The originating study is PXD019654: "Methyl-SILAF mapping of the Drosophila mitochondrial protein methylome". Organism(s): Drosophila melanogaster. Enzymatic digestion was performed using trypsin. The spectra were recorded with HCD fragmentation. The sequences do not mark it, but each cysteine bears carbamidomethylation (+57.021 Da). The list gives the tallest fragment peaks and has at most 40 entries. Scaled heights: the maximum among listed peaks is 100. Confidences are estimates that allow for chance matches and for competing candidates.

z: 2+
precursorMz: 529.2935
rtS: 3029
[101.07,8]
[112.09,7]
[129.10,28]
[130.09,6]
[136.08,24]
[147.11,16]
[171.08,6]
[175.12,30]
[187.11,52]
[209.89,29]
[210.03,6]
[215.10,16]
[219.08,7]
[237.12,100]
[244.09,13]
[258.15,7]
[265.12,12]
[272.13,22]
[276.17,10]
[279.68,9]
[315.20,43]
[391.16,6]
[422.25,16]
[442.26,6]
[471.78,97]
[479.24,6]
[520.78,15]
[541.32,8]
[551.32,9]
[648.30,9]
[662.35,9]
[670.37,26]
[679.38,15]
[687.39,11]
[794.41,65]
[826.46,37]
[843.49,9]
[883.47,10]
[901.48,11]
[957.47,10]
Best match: DVGVEVQRR (near certain)
Calculated mass: 1056.5676 Da
Mass error: +4.6 ppm
Matched intensity: 46%
Bond coverage: 6 of 8
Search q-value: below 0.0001
Protein: aldehyde dehydrogenase (NAD(+)) (Aldh7A1, Q8SXQ1)
Location: 278-286
Protein's organism: Drosophila melanogaster
Peaks accounted for: 175.12 (y1); 279.68 (y4²⁺); 687.39 (y5); 843.49 (y7); 422.25 (y7²⁺); 471.78 (y8²⁺); 215.10 (b2); 272.13 (b3); 883.47 (b8); 442.26 (y3-NH3); 541.32 (y4-NH3); 670.37 (y5-NH3); 826.46 (y7-NH3); 187.11 (a2); 520.78 (p-NH3²⁺); 101.07 (imm. Q); 112.09 (imm. R-NH3)
Likely co-fragmented peptide: TYDQFKEK (2+), giving 147.11 (y1); 265.12 (b2); 551.32 (y4); 679.38 (y5); 794.41 (y6); 957.47 (y7)